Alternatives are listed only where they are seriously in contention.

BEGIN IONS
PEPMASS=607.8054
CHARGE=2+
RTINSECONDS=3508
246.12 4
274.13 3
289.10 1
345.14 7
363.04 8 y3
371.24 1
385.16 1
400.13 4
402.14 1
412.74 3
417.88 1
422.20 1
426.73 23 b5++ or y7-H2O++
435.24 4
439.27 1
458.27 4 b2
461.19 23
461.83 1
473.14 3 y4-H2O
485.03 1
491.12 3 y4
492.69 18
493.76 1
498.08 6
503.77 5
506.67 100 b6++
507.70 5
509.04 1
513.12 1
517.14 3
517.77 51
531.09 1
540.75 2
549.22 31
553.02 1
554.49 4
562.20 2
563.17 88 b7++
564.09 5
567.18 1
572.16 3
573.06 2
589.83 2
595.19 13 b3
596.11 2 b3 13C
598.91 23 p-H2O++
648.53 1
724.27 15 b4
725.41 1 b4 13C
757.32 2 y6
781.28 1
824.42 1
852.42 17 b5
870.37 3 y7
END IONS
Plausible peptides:
1. [TMT6plex]-DIHEQC[Carbamidomethyl]LA: 99%
Molecular formula: C48[13C]4H84N13[15N]O17S | Calculated monoisotopic mass: 1213.5964 Da | Precursor mass error: -0.1 ppm | Source protein: Glutamate dehydrogenase (PAPYR_6291, A0ABQ8UHX7) | Protein positions: 407-414 | Taxon: Paratrimastix pyriformis | Observed mass: 1213.596 Da | Specificity: one end was not made by the enzyme

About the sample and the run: This one is from Paratrimastix pyriformis. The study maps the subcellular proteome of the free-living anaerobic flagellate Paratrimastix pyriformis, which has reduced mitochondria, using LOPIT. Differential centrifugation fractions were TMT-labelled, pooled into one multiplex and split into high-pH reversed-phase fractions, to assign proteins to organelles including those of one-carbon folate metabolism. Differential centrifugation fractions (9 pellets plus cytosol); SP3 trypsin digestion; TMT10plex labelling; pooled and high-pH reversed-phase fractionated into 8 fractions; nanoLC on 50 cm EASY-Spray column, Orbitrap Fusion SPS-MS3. Sample conditions: material: cells; tmt channels: differential centrifugation subcellular fractions (LOPIT). The protease here was trypsin. Fragmentation was carried out by CID, with Orbitrap Fusion as the instrument. Fragment masses are of low resolution, good to about 0.5 m/z.